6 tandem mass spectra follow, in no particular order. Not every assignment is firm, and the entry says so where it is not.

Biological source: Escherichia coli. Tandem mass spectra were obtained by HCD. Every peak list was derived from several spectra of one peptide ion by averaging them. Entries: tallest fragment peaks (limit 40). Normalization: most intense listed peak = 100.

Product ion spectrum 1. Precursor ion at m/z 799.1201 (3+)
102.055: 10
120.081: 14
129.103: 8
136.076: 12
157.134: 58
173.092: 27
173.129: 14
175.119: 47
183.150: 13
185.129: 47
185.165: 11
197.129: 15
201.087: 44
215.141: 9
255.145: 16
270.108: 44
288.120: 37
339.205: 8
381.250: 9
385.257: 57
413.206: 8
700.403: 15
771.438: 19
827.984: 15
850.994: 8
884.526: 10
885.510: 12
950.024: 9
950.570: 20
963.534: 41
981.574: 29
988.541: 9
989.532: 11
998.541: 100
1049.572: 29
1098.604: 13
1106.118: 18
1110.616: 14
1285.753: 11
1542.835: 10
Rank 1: ALLTAPELLLLDEPLASLDIPR, carrying a sodium ion in place of a proton (+21.982 Da) at an undetermined site
Chance of being right: 90%
Peaks accounted for: immonium E = 102.055 | a2 = 157.134 | internal TA = 173.092 | y1 = 175.119 | b2 = 185.129 | internal LT-H2O = 197.129 | internal LT = 215.141 | y2-NH3 = 255.145 | b4-H2O = 381.250 | y3 = 385.257 | y6 = 700.403 | y7 = 771.438 | y8 = 884.526 | y17 2+ = 963.534 | y9 = 981.574 | y19 2+ = 1049.572 | y20 2+ = 1106.118 | y10 = 1110.616

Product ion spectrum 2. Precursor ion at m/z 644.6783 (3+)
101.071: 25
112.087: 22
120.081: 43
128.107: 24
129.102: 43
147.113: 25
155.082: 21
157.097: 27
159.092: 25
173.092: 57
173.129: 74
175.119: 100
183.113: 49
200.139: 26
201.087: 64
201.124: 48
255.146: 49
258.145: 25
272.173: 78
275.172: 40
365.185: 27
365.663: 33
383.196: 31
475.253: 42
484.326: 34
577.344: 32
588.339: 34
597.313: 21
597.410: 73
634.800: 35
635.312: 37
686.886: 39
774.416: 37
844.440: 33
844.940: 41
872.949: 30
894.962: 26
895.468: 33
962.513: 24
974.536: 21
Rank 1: VTAEDVLKPGTADILVPR and a potassium ion in place of a proton (+37.956 Da), position not fixed by the fragments
Chance of being right: 90%
Peaks accounted for: immonium R-NH3 = 112.087 | a2 = 173.129 | y1 = 175.119 | b2-H2O = 183.113 | b2 = 201.124 | y2-NH3 = 255.146 | y2 = 272.173 | b4-H2O = 383.196 | y4 = 484.326 | y5 = 597.410

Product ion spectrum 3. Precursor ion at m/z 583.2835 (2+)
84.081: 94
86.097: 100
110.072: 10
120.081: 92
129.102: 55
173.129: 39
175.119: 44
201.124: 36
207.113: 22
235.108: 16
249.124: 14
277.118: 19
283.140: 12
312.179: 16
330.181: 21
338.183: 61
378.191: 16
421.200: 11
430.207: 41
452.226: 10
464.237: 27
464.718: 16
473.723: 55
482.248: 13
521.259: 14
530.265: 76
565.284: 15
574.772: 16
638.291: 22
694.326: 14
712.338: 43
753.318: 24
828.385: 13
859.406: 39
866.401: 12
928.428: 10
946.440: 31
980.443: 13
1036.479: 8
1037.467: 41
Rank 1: KGNLDANN[+0.9840]YR
Chance of being right: 70%
Not ruled out: KGNIDANN[+0.9840]YR 20%; KGNIDAN[+0.9840]NYR 5%
Peaks accounted for (first sequence): immonium K-NH3 = 84.081 | immonium L/I = 86.097 | y1 = 175.119 | b3-NH3 = 283.140 | y2 = 338.183 | parent-NH3 2+ = 574.772 | y5 = 638.291 | y6 = 753.318 | b8 = 828.385 | y7 = 866.401 | y8 = 980.443 | y9 = 1037.467

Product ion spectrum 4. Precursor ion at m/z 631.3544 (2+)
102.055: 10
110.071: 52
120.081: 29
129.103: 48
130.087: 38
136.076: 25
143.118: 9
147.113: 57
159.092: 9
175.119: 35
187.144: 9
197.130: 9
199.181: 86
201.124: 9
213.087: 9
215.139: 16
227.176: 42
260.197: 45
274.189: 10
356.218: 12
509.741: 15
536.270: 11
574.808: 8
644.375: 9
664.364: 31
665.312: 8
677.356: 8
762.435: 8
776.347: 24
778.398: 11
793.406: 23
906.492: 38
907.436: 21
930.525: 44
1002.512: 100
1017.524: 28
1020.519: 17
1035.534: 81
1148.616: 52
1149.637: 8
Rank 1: ILEIEGLPDLK + a sodium ion in place of a proton (+21.982 Da) (site open)
Chance of being right: 99%
Peaks accounted for: immonium E = 102.055 | y1-H2O = 129.103 | y1-NH3 = 130.087 | y1 = 147.113 | a2 = 199.181 | internal PD = 213.087 | b2 = 227.176 | y2 = 260.197 | b3 = 356.218 | y10 2+ = 574.808 | y7 = 793.406 | y8 = 906.492 | b9 = 1002.512 | y9-H2O = 1017.524 | y9 = 1035.534 | y10 = 1148.616 | y10 isotope = 1149.637

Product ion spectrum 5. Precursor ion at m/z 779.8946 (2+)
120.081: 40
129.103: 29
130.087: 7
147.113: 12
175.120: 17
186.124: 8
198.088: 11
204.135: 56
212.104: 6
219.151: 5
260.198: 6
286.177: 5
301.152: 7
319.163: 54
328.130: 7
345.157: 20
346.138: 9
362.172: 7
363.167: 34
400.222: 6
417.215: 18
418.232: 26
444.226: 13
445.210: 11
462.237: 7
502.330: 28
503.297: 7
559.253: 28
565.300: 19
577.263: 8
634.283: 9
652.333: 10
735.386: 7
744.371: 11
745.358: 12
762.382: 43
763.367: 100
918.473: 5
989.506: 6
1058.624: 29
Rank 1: KEPNTANSVDISQR
Chance of being right: 90%
Peaks accounted for: y1 = 175.120 | b9-H2O 2+ = 462.237 | y4 = 503.297 | y8 = 918.473 | y9 = 989.506

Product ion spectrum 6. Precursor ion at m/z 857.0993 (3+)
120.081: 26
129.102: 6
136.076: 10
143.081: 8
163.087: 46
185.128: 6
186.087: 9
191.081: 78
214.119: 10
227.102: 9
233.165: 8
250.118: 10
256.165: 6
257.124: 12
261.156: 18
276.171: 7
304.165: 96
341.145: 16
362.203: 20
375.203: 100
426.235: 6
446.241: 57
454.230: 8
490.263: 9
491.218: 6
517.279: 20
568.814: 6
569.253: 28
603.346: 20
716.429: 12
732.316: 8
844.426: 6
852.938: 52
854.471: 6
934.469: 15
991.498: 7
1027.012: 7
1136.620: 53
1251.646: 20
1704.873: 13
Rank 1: [+43.0058]-FIAAAANYPENIDPWHILQTGGK
Chance of being right: 99%
Peaks accounted for: immonium F = 120.081 | y1-H2O = 129.102 | immonium Y = 136.076 | internal AA = 143.081 | a1 = 163.087 | internal IA = 185.128 | internal AN = 186.087 | b1 = 191.081 | internal AAA = 214.119 | internal PE = 227.102 | internal IAA = 256.165 | internal AAN = 257.124 | y3 = 261.156 | a2 = 276.171 | b2 = 304.165 | internal PEN = 341.145 | y4 = 362.203 | b3 = 375.203 | b4 = 446.241 | internal PENI = 454.230 | y5 = 490.263 | b5 = 517.279 | y10 2+ = 568.814 | internal PENID = 569.253 | y6 = 603.346 | y7 = 716.429 | y15-NH3 2+ = 844.426 | y15 2+ = 852.938 | y16 2+ = 934.469 | y17 2+ = 991.498 | y18 2+ = 1027.012 | y10 = 1136.620 | y11 = 1251.646 | y15 = 1704.873